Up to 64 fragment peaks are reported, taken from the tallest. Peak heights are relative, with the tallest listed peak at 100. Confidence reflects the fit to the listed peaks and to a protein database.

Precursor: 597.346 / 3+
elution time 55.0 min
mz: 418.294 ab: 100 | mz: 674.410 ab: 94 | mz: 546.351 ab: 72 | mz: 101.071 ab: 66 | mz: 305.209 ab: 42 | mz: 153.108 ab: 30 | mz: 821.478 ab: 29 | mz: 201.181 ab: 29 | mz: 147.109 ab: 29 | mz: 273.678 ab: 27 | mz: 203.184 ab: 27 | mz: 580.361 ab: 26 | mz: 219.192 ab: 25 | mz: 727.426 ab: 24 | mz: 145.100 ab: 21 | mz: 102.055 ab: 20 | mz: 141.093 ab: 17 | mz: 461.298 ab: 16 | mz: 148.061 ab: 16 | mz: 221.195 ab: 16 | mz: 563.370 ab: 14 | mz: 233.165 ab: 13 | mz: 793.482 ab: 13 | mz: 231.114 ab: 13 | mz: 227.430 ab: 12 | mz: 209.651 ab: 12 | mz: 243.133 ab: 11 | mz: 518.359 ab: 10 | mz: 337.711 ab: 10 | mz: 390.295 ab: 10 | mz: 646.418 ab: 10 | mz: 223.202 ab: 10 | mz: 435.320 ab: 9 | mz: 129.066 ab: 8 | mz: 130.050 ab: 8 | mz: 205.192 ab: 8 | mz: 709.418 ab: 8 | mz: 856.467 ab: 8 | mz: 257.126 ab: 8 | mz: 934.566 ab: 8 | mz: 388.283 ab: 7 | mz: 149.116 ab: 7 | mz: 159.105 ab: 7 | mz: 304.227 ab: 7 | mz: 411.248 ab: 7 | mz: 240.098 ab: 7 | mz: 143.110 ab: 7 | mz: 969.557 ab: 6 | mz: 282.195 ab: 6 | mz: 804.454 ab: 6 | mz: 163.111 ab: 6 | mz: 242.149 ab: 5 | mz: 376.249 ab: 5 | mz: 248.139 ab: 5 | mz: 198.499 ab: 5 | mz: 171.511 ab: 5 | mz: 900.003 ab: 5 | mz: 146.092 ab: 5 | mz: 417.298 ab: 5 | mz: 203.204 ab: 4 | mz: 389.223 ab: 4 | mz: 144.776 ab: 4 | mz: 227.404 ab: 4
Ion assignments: {"148.061": "y1 +E", "580.361": "y2 +K[iTRAQ8plex]", "727.426": "y3 +F", "856.467": "y4 +E", "969.557": "y5 +L", "418.294": "b1 +[iTRAQ8plex]-L", "546.351": "b2 +Q", "674.410": "b3 +Q", "821.478": "b4 +F", "934.566": "b5 +L", "130.050": "y1-H2O", "709.418": "y3-H2O", "804.454": "b4-NH3", "390.295": "a1", "518.359": "a2", "646.418": "a3", "793.482": "a4", "243.133": "int. LE", "101.071": "imm Q", "102.055": "imm E", "305.209": "cleaved tag"}
Peptide: [iTRAQ8plex]-LQQFLEFK[iTRAQ8plex]E - secure
Formula: C70[13C]14H132N18[15N]2O22
Monoisotopic mass: 1789.0235 Da
Explained intensity: 55%
Bonds covered: 8 of 8
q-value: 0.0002
Stretches of unproven order: none

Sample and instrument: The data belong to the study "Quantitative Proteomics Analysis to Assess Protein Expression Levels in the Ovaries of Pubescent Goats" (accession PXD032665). Source species: Capra hircus. Conditions of this sample: strain: Anhui white goat; material: ovary; itraq mix: prepubertal and pubertal ovaries. Enzymatic digestion was performed using trypsin. Spectrometer: Q Exactive HF.